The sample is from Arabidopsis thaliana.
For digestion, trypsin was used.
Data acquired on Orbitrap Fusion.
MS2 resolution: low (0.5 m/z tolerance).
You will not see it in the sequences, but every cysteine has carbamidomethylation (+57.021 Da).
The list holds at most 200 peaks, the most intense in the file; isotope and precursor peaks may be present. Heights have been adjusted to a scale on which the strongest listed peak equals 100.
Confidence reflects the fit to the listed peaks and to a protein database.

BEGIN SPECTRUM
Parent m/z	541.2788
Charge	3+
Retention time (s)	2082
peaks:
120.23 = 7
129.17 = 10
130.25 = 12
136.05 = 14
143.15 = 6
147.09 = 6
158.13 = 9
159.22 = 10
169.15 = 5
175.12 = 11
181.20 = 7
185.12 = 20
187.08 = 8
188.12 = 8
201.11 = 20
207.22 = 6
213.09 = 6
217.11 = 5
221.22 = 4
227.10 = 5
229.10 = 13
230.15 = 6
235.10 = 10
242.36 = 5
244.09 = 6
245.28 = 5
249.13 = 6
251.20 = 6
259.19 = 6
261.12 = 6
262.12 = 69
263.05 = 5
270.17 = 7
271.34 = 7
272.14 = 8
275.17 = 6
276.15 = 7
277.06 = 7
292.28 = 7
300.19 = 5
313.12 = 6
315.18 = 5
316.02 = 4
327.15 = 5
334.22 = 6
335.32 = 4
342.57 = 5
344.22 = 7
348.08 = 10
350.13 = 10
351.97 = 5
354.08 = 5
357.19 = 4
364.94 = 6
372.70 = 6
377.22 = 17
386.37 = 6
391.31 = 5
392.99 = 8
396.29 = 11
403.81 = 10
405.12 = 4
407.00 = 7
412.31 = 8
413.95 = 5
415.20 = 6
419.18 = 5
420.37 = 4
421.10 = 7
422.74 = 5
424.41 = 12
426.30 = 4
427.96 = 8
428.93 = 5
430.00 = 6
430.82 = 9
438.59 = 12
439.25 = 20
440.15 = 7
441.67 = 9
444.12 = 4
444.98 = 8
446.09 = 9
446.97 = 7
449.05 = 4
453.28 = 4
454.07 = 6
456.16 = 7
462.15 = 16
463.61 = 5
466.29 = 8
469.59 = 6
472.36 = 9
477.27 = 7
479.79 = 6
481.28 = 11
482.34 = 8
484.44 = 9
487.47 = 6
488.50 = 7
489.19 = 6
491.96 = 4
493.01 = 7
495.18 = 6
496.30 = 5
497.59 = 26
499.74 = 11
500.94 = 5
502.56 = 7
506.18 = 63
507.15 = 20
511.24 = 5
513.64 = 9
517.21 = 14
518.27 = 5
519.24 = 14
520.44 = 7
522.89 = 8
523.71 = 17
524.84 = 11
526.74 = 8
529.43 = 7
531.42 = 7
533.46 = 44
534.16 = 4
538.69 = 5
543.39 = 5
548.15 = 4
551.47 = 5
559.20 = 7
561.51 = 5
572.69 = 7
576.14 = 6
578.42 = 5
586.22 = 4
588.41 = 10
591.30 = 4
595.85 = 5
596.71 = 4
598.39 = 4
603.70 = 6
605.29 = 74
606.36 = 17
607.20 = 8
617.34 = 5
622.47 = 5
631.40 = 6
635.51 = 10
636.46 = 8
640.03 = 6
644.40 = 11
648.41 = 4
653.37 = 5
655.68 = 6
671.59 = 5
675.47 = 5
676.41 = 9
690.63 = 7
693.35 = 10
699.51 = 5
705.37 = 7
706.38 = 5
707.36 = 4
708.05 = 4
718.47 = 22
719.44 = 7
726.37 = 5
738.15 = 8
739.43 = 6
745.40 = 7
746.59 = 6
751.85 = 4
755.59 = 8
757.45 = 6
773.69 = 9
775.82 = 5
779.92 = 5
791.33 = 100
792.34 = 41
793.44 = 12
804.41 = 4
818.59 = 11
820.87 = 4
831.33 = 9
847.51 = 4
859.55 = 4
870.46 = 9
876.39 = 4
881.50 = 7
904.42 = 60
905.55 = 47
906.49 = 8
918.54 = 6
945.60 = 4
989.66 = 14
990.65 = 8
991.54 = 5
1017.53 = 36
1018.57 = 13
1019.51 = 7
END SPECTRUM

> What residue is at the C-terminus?
R, arginine.

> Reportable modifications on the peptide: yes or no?
Negative.

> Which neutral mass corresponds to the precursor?
1620.815 Da [(m/z − 1.00728) × 3].

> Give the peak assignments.
| m/z | ion |
|---|---|
| 175.12 | y1 +R |
| 262.12 | y2 +S |
| 377.22 | y3 +D |
| 506.18 | y4 +E |
| 605.29 | y5 +V |
| 718.47 | y6 +L |
| 831.33 | y7 +L |
| 738.15 | y13^2 |
| 462.15 | b4 |
| 676.41 | b6 +VD |
| 791.33 | b7 +D |
| 396.29 | b7^2 |
| 904.42 | b8 +L |
| 1017.53 | b9 +L |
| 187.08 | b2-H2O |
| 507.15 | y4 13C |
| 606.36 | y5 13C |
| 719.44 | y6 13C |
| 792.34 | b7 13C |
| 1018.57 | b9 13C |

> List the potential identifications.
FGTRVDDLLVEDSR - 0.99

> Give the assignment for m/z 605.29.
m/z 605.29 is identified as y5, representing the last 5 residues (VEDSR), charge 1+.

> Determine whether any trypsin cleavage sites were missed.
1 missed: after R4.